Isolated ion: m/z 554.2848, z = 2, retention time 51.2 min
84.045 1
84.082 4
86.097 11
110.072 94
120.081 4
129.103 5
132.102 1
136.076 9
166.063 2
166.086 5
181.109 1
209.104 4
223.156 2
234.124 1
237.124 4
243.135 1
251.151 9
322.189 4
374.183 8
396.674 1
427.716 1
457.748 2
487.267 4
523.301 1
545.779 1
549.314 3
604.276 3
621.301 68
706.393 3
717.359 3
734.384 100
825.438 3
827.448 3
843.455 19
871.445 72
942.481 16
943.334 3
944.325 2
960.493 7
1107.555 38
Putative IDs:
  RVYSDLHAF | near certain, 99%
Backbone bonds with an ion: 4 of 8; Protein match: Glycoprotein endo-alpha-1,2-mannosidase-like protein (MANEAL, Q5VSG8); Protein positions: 100-108; Organism: Homo sapiens; Stretches of unproven order: R1-D5
Ions assigned:
mz,ion
86.097,immonium L/I
110.072,immonium H
120.081,immonium F
136.076,immonium Y
166.086,y1
181.109,int. HA-28
209.104,int. HA
223.156,int. LH-28
237.124,y2
251.151,int. LH
322.189,int. LHA
374.183,y3
427.716,b7-17(2+)
487.267,y4
604.276,b5-17
621.301,b5
706.393,a6
717.359,b6-17
734.384,b6
871.445,b7
942.481,b8
1107.555,parent

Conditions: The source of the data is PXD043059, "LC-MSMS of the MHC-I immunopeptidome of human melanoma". The sample derives from Homo sapiens. Experimental condition: extract: MHC class I immunoprecipitated peptides. These peptides were analyzed without prior protease digestion. Instrument | orbitrap.